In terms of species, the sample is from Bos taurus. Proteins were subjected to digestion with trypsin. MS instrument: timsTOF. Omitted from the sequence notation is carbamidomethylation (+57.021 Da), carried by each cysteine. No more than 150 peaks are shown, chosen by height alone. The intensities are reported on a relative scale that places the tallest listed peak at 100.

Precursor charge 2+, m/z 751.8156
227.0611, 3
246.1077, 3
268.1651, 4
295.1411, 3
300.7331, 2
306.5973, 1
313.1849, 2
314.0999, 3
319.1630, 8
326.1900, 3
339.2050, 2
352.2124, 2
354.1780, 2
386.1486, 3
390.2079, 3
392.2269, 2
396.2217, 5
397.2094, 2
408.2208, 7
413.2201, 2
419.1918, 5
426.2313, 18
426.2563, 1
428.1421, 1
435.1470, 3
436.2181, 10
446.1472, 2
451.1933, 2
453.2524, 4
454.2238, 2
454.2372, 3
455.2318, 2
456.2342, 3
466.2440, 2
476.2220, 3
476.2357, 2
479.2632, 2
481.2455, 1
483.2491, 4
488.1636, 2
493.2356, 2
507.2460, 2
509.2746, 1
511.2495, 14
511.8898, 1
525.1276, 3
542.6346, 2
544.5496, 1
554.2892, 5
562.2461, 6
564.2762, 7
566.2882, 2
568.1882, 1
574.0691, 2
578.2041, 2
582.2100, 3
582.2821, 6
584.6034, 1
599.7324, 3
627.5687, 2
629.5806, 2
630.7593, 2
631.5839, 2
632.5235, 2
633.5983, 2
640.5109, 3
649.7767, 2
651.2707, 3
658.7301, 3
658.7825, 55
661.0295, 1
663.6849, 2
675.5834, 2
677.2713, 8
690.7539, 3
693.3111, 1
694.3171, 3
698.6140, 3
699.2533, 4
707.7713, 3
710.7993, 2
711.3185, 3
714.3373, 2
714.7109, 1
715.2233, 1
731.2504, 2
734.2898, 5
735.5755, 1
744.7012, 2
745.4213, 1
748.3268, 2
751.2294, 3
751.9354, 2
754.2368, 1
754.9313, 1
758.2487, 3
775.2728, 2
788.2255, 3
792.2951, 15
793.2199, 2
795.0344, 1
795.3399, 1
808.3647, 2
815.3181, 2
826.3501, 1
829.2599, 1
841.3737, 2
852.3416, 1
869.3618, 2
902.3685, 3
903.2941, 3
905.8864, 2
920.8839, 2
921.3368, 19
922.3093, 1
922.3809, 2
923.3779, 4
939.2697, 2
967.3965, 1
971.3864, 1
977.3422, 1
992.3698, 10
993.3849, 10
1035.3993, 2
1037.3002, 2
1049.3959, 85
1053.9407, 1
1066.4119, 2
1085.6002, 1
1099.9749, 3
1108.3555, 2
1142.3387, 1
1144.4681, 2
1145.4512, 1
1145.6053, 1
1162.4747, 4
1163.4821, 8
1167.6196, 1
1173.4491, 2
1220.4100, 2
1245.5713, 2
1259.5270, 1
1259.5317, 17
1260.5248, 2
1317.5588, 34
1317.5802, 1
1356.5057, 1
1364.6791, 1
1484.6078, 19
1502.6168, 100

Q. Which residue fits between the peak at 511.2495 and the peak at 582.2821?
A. The difference is 71.0326, which corresponds to alanine (A), residue mass 71.0371.

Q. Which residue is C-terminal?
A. That is lysine (K).

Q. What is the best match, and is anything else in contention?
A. GEGPIGAEDDNEGDK
Estimated confidence: almost certain, 99%

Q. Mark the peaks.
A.
319.1630	y3
562.2461	y5
677.2713	y6
792.2951	y7
921.3368	y8
992.3698	y9
1049.3959	y10
1162.4747	y11
1259.5317	y12
658.7825	y13²⁺
454.2238	b5
511.2495	b6
582.2821	b7
711.3185	b8
826.3501	b9
1356.5057	b14
775.2728	y7-NH3
1144.4681	y11-H2O
1145.4512	y11-NH3
649.7767	y13-H2O²⁺
436.2181	b5-H2O
493.2356	b6-H2O
564.2762	b7-H2O
693.3111	b8-H2O
923.3779	b10-H2O
426.2313	a5
554.2892	a7
1502.6168	p
268.1651	GPI internal
1260.5248	y12 M+1

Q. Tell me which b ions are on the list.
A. b5, b6, b7, b8, b9 and b14.